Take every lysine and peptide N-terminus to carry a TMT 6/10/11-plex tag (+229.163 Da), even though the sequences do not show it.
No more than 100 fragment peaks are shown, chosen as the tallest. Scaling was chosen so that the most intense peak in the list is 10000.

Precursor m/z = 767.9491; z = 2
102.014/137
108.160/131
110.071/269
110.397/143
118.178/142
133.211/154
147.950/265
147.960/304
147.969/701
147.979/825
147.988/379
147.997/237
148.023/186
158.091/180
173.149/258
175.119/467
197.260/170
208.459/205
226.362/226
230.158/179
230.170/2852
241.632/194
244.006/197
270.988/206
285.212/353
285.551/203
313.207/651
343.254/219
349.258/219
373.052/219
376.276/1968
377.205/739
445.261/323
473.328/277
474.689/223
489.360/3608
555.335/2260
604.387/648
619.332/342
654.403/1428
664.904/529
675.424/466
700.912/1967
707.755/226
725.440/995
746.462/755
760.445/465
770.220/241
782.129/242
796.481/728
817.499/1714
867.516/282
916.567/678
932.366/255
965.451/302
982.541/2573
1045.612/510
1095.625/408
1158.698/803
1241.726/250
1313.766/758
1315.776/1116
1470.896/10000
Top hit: M[Oxidation]LEVAAADIK
Reliability: 0.99
Modifications: oxidation on M1
Formula: C62[13C]8H121N13[15N]2O20S
Mass error: -0.4 ppm
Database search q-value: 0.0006
Observed mass: 1533.884 Da
Marked peaks: 230.170: tag ion | 376.276: y1 | 377.205: b1 | 489.360: y2 | 555.335: b3-CH4SO | 604.387: y3 | 619.332: b3 | 654.403: b4-CH4SO | 675.424: y4 | 725.440: b5-CH4SO | 746.462: y5 | 796.481: b6-CH4SO | 817.499: y6 | 867.516: b7-CH4SO | 916.567: y7 | 982.541: b8-CH4SO | 1045.612: y8 | 1095.625: b9-CH4SO | 1158.698: y9

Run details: Sample organism: Canis lupus familiaris. Sample details: strain: MDCK-II. Protease: trypsin. Instrument used: Orbitrap Fusion Lumos.